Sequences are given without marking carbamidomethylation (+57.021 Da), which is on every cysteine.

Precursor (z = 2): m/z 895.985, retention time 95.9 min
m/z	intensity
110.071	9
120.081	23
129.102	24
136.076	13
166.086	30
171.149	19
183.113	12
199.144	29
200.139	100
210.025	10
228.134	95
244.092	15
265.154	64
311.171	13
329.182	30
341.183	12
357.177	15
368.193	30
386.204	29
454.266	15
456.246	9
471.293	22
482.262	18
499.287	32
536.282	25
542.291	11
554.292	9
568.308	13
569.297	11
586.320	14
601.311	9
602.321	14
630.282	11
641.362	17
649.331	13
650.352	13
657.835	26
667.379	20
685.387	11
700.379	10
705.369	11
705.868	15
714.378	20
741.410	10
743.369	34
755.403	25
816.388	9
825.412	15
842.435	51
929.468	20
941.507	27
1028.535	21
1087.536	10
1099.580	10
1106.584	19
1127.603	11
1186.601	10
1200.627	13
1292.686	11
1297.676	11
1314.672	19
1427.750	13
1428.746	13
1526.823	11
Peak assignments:
166.086: y1
265.154: y2
1106.584: y10
1292.686: y12
228.134: b2
329.182: b3
386.204: b4
499.287: b5
586.320: b6
685.387: b7
1186.601: b12
1314.672: b13
657.835: b13^2
1427.750: b14
714.378: b14^2
1526.823: b15
311.171: b3-18
368.193: b4-18
482.262: b5-17
568.308: b6-18
569.297: b6-17
667.379: b7-18
705.369: b14-18^2
705.868: b14-17^2
200.139: a2
471.293: a5
171.149: internal VV-28
199.144: internal VV
244.092: internal DQ
357.177: internal DQL
456.246: internal DQLV
120.081: imm F
1428.746: b14 M+1
Top candidate: NLTGLSVSNGKDQLVVF
Match confidence: 99%
Mods: none
Calculated monoisotopic mass: 1789.9574 Da
Intensity explained: 62%
Backbone bonds with an ion: 11 of 16
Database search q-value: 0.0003
Protein match: Unconventional myosin-Id (MYO1D, O94832)
Protein positions: 903-919

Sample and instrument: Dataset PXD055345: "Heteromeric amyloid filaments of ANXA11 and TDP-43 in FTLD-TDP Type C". The sample is from Homo sapiens. Recorded for this sample: material: prefrontal cortex, sarkosyl-insoluble filament extract; clinical group: FTLD-TDP type C; extract: sarkosyl-insoluble, chymotrypsin digest; fraction: 1. Peptides were produced with chymotrypsin as the protease. These are HCD spectra acquired on Q Exactive Plus.